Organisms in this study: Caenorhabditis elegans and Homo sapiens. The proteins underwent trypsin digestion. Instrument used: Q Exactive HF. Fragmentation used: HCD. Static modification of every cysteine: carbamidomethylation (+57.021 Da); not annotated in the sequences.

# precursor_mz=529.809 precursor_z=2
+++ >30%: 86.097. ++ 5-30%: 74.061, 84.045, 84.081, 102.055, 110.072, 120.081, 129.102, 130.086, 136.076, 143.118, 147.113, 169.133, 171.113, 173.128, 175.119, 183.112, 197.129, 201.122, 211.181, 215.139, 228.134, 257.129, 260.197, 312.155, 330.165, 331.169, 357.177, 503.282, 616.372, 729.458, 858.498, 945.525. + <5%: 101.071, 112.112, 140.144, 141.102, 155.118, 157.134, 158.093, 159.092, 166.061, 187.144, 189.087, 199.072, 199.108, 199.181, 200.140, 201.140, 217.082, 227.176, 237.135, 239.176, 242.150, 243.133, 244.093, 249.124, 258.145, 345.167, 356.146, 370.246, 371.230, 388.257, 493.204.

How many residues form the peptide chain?
A total of 9 residues.

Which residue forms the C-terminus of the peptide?
Lysine (K)

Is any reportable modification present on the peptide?
No, nothing to report.

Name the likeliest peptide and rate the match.
LSELLDQLK
ID confidence: 99%

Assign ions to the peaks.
{"84.045": "imm. E-H2O", "84.081": "imm. K-NH3", "86.097": "imm. L/I", "101.071": "imm. Q", "102.055": "imm. E", "129.102": "y1-H2O", "130.086": "y1-NH3", "147.113": "y1", "173.128": "a2", "183.112": "b2-H2O", "189.087": "int. SE-CO", "199.072": "int. SE-H2O", "199.181": "int. LL-CO", "201.122": "b2", "215.139": "int. EL-CO", "217.082": "int. SE", "227.176": "int. LL", "242.150": "int. QL", "243.133": "int. EL", "244.093": "int. DQ", "260.197": "y2", "312.155": "b3-H2O", "330.165": "b3", "357.177": "int. LDQ", "370.246": "y3-H2O", "371.230": "y3-NH3", "388.257": "y3", "503.282": "y4", "616.372": "y5", "729.458": "y6", "858.498": "y7", "945.525": "y8"}